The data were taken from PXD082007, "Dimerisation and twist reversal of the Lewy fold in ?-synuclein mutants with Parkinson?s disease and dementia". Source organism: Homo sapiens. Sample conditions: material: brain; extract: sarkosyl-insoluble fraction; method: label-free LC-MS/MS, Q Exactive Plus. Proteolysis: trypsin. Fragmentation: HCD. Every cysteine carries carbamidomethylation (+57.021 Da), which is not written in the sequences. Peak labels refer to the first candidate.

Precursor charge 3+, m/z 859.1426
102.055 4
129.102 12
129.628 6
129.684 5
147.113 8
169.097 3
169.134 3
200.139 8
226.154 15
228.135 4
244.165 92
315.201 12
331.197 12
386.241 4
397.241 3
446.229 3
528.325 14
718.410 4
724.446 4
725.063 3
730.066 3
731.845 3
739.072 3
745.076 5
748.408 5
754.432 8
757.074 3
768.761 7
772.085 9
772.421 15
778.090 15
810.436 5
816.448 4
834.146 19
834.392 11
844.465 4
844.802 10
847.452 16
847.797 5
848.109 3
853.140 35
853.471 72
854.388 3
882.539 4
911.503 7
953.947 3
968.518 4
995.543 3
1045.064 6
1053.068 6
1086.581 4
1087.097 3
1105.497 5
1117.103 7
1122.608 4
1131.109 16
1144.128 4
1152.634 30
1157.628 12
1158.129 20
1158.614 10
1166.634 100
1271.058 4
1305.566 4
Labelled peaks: 1166.634 b22^2+, 244.165 y2, 853.471 precursor-17^3+, 853.140 precursor-18^3+, 1158.129 b22-17^2+, 847.452 b15^2+, 1131.109 b21^2+, 226.154 y2-18, 129.102 y1-18, 1157.628 b22-18^2+, 315.201 y3, 754.432 y8, 147.113 y1, 200.139 a2, 911.503 b16^2+, 1045.064 b19^2+, 228.135 b2, 968.518 b9, 1086.581 b20-18^2+, 718.410 b13^2+, 1122.608 y11-18, 386.241 y4, 102.055 imm. E, 882.539 y9, 995.543 b18^2+, 1087.097 b20-17^2+, 169.097 PA internal
Rank 1: QVSGPERTIPITREEKPAVTAAPK (probable)
Molecular formula: C112H191N33O36; Precursor error: -2.7 ppm; Explained intensity: 65%; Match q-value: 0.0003; Species: Homo sapiens; Measured neutral mass: 2574.406 Da